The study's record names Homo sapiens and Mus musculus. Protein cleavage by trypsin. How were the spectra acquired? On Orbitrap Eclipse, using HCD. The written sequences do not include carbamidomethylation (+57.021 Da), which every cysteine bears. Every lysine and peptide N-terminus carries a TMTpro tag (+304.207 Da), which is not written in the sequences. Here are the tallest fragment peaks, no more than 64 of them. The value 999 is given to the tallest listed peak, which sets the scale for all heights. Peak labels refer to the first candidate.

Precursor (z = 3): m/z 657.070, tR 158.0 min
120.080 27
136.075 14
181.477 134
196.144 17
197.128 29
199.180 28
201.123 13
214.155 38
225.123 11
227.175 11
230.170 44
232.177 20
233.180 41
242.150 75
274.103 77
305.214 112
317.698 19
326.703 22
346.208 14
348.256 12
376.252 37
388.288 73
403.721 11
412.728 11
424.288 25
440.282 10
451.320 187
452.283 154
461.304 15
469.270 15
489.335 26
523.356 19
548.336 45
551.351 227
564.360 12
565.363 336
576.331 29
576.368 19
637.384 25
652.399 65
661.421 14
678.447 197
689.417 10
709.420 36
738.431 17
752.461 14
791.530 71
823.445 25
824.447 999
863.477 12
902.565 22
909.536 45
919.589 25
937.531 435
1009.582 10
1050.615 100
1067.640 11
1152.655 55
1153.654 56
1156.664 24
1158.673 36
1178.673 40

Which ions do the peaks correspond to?
120.08 [immonium F], 199.18 [int II-CO], 201.12 [int VT], 214.16 [int IQ-CO], 227.18 [int II], 242.15 [int IQ], 274.10 [int TGD], 305.21 [intact tag], 424.29 [a(1)], 451.32 [y(1)], 452.28 [b(1)], 523.36 [a(2)], 548.34 [y(2)-NH3], 551.35 [b(2)], 565.36 [y(2)], 652.40 [b(3)], 661.42 [y(3)-NH3], 678.45 [y(3)], 709.42 [b(4)], 791.53 [y(4)], 824.45 [b(5)], 902.57 [y(5)-NH3], 909.54 [a(6)], 919.59 [y(5)], 937.53 [b(6)], 1050.62 [b(7)], 1178.67 [b(8)]

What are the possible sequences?
FVTGDIIQIINK [very high]
Probably mixed in: ALSTGEK/2 at m/z 657.40, with 489.34 [b(2)], 576.37 [b(3)], 637.38 [y(3)], 738.43 [y(4)], 863.48 [b(6)]